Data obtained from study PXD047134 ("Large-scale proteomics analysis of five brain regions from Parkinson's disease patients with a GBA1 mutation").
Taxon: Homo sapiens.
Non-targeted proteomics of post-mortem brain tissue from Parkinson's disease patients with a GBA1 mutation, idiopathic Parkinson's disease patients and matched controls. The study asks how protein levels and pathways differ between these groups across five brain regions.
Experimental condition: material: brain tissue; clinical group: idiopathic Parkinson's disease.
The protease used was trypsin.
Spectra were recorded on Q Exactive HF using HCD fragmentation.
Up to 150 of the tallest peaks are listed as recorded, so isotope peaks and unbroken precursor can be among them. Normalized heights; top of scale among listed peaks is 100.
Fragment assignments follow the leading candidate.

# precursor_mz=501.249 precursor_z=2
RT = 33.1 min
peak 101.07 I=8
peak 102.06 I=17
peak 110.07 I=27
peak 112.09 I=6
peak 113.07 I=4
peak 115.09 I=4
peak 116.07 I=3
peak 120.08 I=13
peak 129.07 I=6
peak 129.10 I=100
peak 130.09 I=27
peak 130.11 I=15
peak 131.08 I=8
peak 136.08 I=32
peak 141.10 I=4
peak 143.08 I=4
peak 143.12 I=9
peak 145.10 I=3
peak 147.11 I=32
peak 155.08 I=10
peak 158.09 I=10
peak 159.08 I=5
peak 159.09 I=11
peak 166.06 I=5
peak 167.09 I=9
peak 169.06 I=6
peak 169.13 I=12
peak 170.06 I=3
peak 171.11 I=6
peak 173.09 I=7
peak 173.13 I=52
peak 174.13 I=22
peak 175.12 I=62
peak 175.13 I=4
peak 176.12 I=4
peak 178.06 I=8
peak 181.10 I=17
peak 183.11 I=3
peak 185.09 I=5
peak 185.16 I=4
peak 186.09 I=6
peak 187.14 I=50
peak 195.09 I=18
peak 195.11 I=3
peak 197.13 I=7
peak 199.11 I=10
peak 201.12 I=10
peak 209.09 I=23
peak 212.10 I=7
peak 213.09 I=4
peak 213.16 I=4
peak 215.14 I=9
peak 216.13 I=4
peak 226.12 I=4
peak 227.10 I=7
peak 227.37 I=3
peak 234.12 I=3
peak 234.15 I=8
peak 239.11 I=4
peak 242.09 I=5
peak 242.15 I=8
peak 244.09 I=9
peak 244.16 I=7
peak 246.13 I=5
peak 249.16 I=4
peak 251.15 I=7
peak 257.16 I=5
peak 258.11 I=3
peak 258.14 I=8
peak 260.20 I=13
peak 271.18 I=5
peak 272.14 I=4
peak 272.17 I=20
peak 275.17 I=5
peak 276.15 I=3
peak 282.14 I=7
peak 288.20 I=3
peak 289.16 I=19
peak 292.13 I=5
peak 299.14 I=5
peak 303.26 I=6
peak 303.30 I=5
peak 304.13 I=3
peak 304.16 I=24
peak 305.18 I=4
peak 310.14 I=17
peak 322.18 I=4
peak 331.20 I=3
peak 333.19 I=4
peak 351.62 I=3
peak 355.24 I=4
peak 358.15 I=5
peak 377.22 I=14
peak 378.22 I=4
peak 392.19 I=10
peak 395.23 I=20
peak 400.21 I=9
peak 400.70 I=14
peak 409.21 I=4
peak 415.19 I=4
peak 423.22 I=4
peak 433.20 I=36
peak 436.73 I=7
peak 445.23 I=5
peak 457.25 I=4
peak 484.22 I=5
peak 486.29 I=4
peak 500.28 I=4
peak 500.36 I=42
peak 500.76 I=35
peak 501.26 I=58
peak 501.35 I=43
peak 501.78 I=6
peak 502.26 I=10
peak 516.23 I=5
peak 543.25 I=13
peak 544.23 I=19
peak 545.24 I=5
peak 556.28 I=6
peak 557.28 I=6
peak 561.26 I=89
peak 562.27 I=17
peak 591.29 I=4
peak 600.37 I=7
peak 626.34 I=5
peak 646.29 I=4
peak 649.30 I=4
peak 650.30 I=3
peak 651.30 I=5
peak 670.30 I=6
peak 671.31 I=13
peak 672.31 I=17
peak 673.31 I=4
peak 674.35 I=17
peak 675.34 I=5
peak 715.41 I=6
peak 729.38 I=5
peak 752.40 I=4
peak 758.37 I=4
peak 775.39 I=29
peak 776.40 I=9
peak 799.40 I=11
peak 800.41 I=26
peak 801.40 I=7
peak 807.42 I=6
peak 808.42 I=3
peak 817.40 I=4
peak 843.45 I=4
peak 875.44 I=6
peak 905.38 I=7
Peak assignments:
175.12: y1
304.16: y2
433.20: y3
561.26: y4
674.35: y5
775.39: y6
436.73: y7^2
227.10: b2
158.09: y1-NH3
415.19: y3-H2O
543.25: y4-H2O
544.23: y4-NH3
758.37: y6-NH3
209.09: b2-H2O
310.14: b3-H2O
423.22: b4-H2O
102.06: a1
199.11: a2
101.07: immonium Q
112.09: immonium R-NH3
176.12: y1 13C
545.24: y4-NH3 13C
562.27: y4 13C
675.34: y5 13C
776.40: y6 13C
Sequence: EPTIQEER (0.99)
Modifications: none
Monoisotopic mass: 1000.4825 Da
Backbone bonds with an ion: 7 of 7
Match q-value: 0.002
Neutral mass: 1000.483 Da
Stretches of unproven order: none